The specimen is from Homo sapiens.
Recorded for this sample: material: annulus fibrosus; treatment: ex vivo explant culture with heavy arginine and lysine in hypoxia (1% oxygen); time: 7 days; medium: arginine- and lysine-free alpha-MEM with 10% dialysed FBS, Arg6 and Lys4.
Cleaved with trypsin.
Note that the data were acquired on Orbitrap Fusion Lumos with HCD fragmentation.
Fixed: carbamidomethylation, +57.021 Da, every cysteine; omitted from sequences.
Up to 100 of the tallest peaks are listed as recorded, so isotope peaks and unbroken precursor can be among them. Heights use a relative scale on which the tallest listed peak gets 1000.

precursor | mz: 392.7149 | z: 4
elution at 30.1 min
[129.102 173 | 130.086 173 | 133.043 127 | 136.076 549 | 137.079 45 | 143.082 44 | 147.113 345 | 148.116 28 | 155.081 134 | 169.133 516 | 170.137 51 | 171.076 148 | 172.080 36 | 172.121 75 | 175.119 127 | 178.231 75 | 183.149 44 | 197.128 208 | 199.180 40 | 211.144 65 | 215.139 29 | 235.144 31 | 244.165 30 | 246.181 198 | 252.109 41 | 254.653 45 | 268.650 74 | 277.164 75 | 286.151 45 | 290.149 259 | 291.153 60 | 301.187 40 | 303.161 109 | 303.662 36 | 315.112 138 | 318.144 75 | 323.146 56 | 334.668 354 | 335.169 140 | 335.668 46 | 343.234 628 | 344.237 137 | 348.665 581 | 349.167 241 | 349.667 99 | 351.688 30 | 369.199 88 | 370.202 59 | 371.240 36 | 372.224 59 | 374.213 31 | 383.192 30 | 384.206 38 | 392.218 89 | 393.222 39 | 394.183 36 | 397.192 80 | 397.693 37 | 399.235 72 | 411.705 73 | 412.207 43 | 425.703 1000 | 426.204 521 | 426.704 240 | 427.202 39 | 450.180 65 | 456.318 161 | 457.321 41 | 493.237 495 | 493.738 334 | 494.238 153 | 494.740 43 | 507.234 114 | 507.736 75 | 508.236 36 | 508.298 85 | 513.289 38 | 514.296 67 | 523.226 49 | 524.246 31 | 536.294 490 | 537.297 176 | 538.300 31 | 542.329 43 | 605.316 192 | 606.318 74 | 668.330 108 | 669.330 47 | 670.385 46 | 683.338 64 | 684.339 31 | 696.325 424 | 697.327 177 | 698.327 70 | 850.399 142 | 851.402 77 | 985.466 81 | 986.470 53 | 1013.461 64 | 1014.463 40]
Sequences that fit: {"REIHCPGYVLPVK": "99%"}
Modified residues: only the fixed ones | Precursor mass error: -2.3 ppm | Share of listed intensity explained: 69% | Cleavages seen: 11 of 12 | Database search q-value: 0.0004 | Taxon: Homo sapiens | Residues the ladder does not order: R1-E2
Peak labels:
147.11: y1
246.18: y2
343.23: y3
172.12: y3(2+)
456.32: y4
286.15: b2
399.24: b3
536.29: b4
268.65: b4(2+)
696.33: b5
348.67: b5(2+)
397.19: b6(2+)
850.40: b7
425.70: b7(2+)
1013.46: b8
507.23: b8(2+)
129.10: y1-H2O
130.09: y1-NH3
371.24: a3
508.30: a4
668.33: a5
985.47: a8
155.08: int(PG)
169.13: int(PV-CO)
183.15: int(LP-CO)
197.13: int(PV)
211.14: int(LP)
315.11: int(CPG)
318.14: int(PGY)
508.24: int(IHCP)
133.04: C(cam) immonium
136.08: Y immonium
137.08: Y immonium+i
148.12: y1+i
170.14: int(PV-CO)+i
344.24: y3+i
349.17: b5(2+)+i
349.67: b5(2+)+2i
397.69: b6(2+)+i
426.20: b7(2+)+i
426.70: b7(2+)+2i
427.20: b7(2+)+3i
457.32: y4+i
507.74: b8(2+)+i
537.30: b4+i
538.30: b4+2i
669.33: a5+i
697.33: b5+i
698.33: b5+2i
851.40: b7+i
986.47: a8+i
1014.46: b8+i